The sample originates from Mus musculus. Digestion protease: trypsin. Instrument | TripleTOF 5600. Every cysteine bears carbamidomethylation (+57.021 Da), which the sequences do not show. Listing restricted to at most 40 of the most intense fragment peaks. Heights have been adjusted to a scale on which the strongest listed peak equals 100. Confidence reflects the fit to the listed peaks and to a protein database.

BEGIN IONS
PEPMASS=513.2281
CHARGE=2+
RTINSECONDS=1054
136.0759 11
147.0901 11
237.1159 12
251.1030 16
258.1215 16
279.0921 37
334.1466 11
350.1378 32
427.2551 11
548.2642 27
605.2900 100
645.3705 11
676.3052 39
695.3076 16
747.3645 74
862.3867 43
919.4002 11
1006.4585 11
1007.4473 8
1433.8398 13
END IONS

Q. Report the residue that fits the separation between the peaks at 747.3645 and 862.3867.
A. Gap of 115.0222 observed, consistent with residue mass 115.0269 for aspartate (D).

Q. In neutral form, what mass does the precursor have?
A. A neutral mass of 1024.442 Da follows from (m/z − 1.00728) × 2.

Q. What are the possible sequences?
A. YDAAGMQNR (99%)

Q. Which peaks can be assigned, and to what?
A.
ion	m/z
y4	548.2642
y5	605.2900
y7	747.3645
y8	862.3867
b3	350.1378
a2	251.1030
imm Y	136.0759

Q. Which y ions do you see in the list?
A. y4, y5, y7 and y8.

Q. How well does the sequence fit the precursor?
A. The expected m/z is 513.2271, making the error +2.0 ppm.

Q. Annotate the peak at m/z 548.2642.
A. The ion at m/z 548.2642 is y4, corresponding to the last 4 residues (MQNR), charge 1+.

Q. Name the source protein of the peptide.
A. Broad substrate specificity ATP-binding cassette transporter ABCG2 (Abcg2, Q7TMS5), residues 418 to 426.